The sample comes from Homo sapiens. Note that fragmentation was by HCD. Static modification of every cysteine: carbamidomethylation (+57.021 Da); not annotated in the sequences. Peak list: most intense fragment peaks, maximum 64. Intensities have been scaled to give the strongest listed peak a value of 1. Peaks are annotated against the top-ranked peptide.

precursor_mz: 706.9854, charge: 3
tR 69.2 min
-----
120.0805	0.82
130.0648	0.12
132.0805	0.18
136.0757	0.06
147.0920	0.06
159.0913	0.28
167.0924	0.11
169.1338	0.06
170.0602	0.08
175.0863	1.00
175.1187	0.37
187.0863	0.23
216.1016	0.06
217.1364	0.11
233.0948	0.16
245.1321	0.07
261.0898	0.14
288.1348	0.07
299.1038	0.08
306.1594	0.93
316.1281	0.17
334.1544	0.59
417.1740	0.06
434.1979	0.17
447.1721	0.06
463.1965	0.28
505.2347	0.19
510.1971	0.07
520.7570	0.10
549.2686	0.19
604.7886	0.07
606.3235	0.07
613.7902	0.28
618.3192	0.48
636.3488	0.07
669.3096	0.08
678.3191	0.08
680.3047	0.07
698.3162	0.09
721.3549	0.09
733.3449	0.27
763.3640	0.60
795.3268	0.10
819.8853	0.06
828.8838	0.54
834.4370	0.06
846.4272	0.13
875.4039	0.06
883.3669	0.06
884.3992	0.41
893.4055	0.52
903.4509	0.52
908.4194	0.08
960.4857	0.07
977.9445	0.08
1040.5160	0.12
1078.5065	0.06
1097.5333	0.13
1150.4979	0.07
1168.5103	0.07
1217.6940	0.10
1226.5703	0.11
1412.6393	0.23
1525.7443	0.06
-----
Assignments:
434.1979  y4
903.4509  y9
1097.5333  y11 +HG
549.2686  y11 2+
1226.5703  y12 +E
613.7902  y12 2+
1412.6393  y14 +GE
763.3640  y15 2+ +I
828.8838  y16 2+ +M
893.4055  y17 2+ +E
334.1544  b2 +FW
463.1965  b3 +E
417.1740  y4-NH3
604.7886  y12-H2O 2+
669.3096  y13-H2O 2+
819.8853  y16-H2O 2+
884.3992  y17-H2O 2+
306.1594  a2
217.1364  int. MI-CO
233.0948  int. EM-CO
245.1321  int. MI
261.0898  int. EM
288.1348  int. WE-CO
316.1281  int. WE
447.1721  int. WEM
120.0805  Imm-F
159.0913  Imm-W
Putative peptide: FWEMIGEEHGIDLAGSDRG [good, 85%]; else something unlisted [speculative, 15%]
Modifications: none | Elemental formula: C92H135N25O31S | Calculated monoisotopic mass: 2117.9477 Da | Precursor mass error: -6.3 ppm | Explained intensity: 60% | Cleavages seen: 8 of 18 | Protein match: Tubulin beta-1 chain (TUBB1, Q9H4B7) | Measured neutral mass: 2117.934 Da